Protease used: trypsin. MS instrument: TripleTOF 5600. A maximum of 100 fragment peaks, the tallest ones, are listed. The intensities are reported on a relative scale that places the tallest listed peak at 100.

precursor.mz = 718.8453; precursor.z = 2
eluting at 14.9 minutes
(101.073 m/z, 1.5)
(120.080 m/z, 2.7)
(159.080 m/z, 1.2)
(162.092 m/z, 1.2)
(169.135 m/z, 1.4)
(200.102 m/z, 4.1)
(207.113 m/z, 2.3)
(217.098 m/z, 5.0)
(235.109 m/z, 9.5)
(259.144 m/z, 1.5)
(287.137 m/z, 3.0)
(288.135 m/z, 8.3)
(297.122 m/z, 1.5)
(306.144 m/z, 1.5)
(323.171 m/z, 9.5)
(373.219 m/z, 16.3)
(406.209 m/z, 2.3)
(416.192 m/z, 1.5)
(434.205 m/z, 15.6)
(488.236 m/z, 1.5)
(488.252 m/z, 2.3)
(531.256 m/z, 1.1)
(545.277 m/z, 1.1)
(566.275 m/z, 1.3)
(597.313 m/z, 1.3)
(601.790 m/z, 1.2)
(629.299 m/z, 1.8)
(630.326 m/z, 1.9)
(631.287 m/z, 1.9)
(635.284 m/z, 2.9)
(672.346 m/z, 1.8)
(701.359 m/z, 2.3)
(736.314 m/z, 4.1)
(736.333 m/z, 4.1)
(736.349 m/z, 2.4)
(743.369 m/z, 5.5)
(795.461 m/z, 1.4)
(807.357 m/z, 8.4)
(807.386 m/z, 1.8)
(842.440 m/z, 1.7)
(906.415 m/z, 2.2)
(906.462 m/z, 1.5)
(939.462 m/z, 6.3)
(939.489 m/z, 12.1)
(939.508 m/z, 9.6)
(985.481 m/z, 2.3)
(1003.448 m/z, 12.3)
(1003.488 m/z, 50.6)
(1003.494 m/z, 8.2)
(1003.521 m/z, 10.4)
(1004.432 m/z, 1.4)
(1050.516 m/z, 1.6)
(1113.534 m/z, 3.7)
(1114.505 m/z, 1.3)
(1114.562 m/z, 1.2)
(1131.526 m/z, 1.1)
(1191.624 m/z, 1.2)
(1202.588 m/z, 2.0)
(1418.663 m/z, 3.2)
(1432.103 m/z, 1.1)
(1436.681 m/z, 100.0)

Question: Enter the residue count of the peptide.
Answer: Length: 13 residues.

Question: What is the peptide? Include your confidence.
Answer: FSAQPVATM(+15.99)DPTR
Reliability: 0.99

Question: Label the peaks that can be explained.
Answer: 101.073 imm(Q); 120.080 imm(F); 159.080 int SA; 200.102 int AQ; 207.113 a2; 217.098 b2-18; 235.109 b2; 259.144 y2-17; 287.137 int SAQ; 288.135 b3-18; 306.144 b3; 373.219 y3; 406.209 a4; 416.192 b4-18; 434.205 b4; 488.252 y4; 531.256 b5; 566.275 y10(2+); 601.790 y11(2+); 630.326 b6; 635.284 y5; 701.359 b7; 736.333 y6; 743.369 y7-64; 807.357 y7; 842.440 y8-64; 906.415 y8; 939.489 y9-64; 985.481 y9-18; 1003.488 y9; 1113.534 y10-18; 1114.505 y10-17; 1131.526 y10; 1202.588 y11; 1436.681 parent

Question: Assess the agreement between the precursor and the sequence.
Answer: m/z calculated: 718.8456. Resulting error: -0.4 ppm.

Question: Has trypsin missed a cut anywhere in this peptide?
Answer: Missed cleavages: none.